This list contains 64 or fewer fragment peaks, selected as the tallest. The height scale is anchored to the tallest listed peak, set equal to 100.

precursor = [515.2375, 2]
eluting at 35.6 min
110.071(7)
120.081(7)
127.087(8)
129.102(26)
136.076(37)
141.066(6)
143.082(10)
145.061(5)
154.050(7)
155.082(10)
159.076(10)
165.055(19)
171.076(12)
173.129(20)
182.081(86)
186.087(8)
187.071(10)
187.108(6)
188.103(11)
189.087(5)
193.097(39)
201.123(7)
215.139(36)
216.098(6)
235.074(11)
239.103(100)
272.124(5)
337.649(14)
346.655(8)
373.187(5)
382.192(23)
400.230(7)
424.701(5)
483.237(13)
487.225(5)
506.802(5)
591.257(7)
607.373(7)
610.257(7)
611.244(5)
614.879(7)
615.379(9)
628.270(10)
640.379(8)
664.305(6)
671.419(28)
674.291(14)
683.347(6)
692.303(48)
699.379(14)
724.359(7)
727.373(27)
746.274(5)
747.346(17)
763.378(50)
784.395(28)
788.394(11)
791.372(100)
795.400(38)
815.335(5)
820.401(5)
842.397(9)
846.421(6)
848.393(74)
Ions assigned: 791.372 (b7), 239.103 (y2), 182.081 (y1), 848.393 (b8), 763.378 (a7), 692.303 (b6), 795.400 (y7), 136.076 (imm Y), 784.395 (b8-CH4SO), 727.373 (b7-CH4SO), 173.129 (internal TV-CO), 337.649 (b6-H2O²⁺), 674.291 (b6-H2O), 483.237 (precursor-CH4SO²⁺), 171.076 (b2-CH4SO), 235.074 (b2), 346.655 (b6²⁺), 591.257 (b5), 201.123 (internal TV), 724.359 (y6), 664.305 (a6), 424.701 (b8²⁺), 820.401 (a8)
Best match: SM(+15.99)ARETVGY (99%)
Modifications: oxidation on M2 | Molecular formula: C42H68N12O16S | Theoretical neutral mass: 1028.4597 Da | Backbone bonds with an ion: 6 of 8 | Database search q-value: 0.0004 | From protein: Inhibitor of growth protein 3 (ING3, Q9NXR8) | Location: 267-275 | Organism: Homo sapiens | Neutral mass: 1028.460 Da | Stretches of unproven order: S1-M2, R4-E5

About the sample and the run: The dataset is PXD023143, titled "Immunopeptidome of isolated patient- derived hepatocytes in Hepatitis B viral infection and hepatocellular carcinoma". The sample material stems from Homo sapiens. Experimental condition: extract: HLA-I bound peptides (immunoprecipitation). There was no protease digestion in this experiment. Acquired on Orbitrap Fusion Lumos with HCD.